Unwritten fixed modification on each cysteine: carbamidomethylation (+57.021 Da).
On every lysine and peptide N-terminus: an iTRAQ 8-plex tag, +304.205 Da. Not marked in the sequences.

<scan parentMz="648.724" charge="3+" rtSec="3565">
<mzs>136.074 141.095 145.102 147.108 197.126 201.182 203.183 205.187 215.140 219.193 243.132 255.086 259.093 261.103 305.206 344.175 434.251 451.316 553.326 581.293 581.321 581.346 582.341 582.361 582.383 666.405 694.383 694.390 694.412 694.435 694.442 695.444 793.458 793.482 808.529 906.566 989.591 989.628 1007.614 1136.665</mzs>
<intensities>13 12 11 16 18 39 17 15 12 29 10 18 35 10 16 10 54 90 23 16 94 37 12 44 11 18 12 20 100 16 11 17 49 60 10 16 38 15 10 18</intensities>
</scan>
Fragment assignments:
internal LT	215.140
b1	434.251
y1	451.316
a2	553.326
b2	581.321
y2	582.361
a3	666.405
b3	694.412
y3	695.444
b4	793.482
y4	808.529
b5	906.566
b6-H2O	989.591
b6	1007.614
b7	1136.665
Peptide: EFLVLTELLMK
Match probability: 0.99
Competing matches: none
PTMs: only the fixed ones; Calculated mass: 1943.1627 Da; Intensity explained: 56%; Bond coverage: 10 of 10; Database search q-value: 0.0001; Neutral mass: 1943.150 Da; Order not shown by the fragments: none

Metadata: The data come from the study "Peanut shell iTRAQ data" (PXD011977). The material is from Arachis hypogaea. The sample: run type: fraction series; material: shell; extract: high-pH reversed-phase peptide fraction; itraq channels: mixed treatment conditions. The peptides come from proteins digested with trypsin. Note that the instrument was TripleTOF 5600.